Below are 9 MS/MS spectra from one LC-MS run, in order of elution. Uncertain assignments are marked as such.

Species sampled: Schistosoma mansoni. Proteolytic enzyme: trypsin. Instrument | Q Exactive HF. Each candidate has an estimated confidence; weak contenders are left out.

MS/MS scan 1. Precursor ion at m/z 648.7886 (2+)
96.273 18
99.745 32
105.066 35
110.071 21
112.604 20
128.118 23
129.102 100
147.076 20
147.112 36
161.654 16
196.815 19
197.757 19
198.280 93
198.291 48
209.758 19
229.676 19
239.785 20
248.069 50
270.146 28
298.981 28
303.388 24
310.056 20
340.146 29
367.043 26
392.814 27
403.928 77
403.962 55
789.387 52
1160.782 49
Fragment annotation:
110.071  immonium H
129.102  y1-H2O
147.112  y1
248.069  b2
789.387  y6
Top hit: SC[Carbamidomethyl]LM[Oxidation]HQFTEK (prob. 90%)
Modifications: carbamidomethylation on C2 and oxidation on M4

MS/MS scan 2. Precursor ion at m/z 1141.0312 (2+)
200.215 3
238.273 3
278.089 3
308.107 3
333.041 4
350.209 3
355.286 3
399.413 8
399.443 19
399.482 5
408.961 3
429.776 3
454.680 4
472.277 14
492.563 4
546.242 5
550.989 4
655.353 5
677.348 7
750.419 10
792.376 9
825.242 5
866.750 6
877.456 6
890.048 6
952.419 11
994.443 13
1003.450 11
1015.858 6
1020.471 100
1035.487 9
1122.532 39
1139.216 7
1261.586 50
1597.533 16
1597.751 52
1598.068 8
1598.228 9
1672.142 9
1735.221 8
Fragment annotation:
655.353  b7
677.348  y6
792.376  y7
994.443  b19-H2O²⁺
1003.450  b19²⁺
1020.471  b10
1035.487  y9
1261.586  y11
Top hit: RAGVAAESYDPEKDDTSNVEK (prob. 90%)
Modifications: none

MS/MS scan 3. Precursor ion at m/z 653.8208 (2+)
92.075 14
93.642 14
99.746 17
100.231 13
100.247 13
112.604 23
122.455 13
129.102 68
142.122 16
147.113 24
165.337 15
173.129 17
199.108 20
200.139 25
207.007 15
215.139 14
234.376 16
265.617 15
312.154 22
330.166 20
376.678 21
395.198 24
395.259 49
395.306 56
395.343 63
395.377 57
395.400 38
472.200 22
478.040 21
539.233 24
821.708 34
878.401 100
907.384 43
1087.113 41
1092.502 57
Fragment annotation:
129.102  y1-H2O
147.113  y1
215.139  b2
312.154  b3-H2O
330.166  b3
878.401  y7
1092.502  y9
Top hit: LTDVLQQC[Carbamidomethyl]SDK (prob. 90%)
Modifications: carbamidomethylation on C8

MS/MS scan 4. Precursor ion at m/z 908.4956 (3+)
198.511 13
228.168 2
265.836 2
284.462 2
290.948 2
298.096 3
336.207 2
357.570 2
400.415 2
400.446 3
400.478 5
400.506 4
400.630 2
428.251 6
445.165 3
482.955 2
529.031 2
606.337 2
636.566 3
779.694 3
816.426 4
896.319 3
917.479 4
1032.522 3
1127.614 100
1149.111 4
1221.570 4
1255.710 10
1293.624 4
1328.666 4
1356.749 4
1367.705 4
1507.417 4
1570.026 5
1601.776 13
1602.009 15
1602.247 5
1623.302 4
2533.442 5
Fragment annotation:
228.168  b2
428.251  b4
816.426  y7
917.479  y8
1127.614  y10
1255.710  y11
1356.749  y12
1367.705  b14
Top hit: KVEAPVSDTQAGLATKPLTVASQQQR (prob. 90%)
Modifications: none

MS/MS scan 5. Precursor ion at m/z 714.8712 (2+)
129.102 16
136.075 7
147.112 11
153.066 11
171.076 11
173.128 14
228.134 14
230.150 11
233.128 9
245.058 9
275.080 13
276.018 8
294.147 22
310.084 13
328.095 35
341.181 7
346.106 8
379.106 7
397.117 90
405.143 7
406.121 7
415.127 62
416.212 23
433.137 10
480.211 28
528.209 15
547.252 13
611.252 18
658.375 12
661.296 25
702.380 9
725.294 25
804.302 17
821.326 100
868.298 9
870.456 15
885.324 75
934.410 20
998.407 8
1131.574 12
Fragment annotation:
129.102  y1-H2O
136.075  immonium Y
147.112  y1
228.134  b2
658.375  y6
870.456  y8
Top hit: INAPYPDPITEAK (prob. 90%)
Modifications: none

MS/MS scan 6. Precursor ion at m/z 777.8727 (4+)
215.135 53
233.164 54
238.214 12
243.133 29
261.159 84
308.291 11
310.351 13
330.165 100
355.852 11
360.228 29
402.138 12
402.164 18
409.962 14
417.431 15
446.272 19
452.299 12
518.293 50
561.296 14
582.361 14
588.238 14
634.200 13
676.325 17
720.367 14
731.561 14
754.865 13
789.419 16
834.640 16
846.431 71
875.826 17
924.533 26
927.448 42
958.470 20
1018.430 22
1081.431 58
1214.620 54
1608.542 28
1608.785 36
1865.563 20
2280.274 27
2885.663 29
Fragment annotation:
330.165  b3
518.293  y4
754.865  y12²⁺
789.419  y6
Top hit: SLEISEQEAAQREEAYEENIRDLTER (prob. 60%)

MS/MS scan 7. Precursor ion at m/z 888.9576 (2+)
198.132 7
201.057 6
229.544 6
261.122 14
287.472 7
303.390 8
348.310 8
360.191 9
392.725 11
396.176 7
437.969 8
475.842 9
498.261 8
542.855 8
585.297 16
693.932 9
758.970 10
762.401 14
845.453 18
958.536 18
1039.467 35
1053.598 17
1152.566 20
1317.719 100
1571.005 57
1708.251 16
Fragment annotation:
360.191  int PYV
498.261  y4
585.297  y5
845.453  y7
958.536  y8
1317.719  y11
Top hit: SSGLDPYVIFISPPER (prob. 90%)
Modifications: none

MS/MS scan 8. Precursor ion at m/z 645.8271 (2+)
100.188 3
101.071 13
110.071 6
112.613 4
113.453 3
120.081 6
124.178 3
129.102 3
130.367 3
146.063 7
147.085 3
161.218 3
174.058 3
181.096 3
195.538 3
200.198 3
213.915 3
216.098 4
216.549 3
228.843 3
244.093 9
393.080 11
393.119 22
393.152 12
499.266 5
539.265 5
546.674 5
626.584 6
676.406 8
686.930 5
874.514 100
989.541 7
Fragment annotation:
101.071  immonium Q
120.081  immonium F
146.063  a1
174.058  b1
216.098  int QD-CO
244.093  int QD
676.406  y5
874.514  y7
989.541  y8
Top hit: [Acetyl]-MQDPTLQFLR (prob. 90%)
Modifications: acetylation on the N-terminus

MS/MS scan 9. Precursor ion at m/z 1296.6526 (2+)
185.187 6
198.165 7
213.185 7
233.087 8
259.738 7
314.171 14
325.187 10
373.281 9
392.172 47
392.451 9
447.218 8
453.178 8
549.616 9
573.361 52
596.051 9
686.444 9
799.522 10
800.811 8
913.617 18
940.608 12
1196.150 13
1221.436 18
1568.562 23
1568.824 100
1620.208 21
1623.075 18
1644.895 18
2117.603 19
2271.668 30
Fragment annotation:
325.187  b4-H2O
373.281  y3
573.361  y5
686.444  y6
799.522  y7
Top hit: VATAQDDM[Oxidation]TGDGTTSNVLLIAELLK (prob. 60%)